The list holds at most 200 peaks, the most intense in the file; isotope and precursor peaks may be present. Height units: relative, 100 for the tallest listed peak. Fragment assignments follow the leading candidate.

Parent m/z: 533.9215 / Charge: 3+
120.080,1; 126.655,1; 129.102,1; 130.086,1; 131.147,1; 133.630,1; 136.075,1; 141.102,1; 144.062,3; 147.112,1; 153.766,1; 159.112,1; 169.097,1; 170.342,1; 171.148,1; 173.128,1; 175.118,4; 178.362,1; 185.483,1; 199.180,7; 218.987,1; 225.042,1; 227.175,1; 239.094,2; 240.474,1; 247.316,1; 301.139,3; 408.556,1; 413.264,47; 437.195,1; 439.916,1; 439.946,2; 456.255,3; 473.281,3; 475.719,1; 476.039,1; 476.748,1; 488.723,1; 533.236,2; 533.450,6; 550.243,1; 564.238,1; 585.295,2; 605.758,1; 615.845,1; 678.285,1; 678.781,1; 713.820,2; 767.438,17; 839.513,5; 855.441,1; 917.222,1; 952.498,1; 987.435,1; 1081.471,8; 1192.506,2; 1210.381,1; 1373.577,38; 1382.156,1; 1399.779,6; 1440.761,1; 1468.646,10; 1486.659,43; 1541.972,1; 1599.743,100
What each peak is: y1 +R = 175.118, y4 +NIA = 473.281, y9^2+ = 475.719, y10 +M = 1081.471, y11^2+ +E = 605.758, y12 +Y = 1373.577, y13 +L = 1486.659, b2 +IL = 227.175, y4-NH3 = 456.255, y11-H2O = 1192.506, y12-H2O^2+ = 678.285, y13-H2O = 1468.646, a2 = 199.180, precursor = 1599.743, imm Y = 136.075, y12-H2O^2+ M+1 = 678.781
Top candidate: ILYEMGGVPENIAR with a calcium ion in place of two protons (+37.947 Da); the site is not settled (tentative)

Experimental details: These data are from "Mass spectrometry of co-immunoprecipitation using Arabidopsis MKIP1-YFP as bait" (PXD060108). The sample originates from Arabidopsis thaliana. Soluble leaf proteins immunoprecipitated with anti-YFP µMACS beads; TCA precipitation, microwave trypsin digestion, optional Phoenix cleanup; nanoAcquity C18 90-min gradient, Q Exactive DDA top12 HCD; MaxQuant. Enzyme: trypsin. Tandem mass spectra were obtained on Q Exactive. Note that fragments of known charge are reported as if singly charged.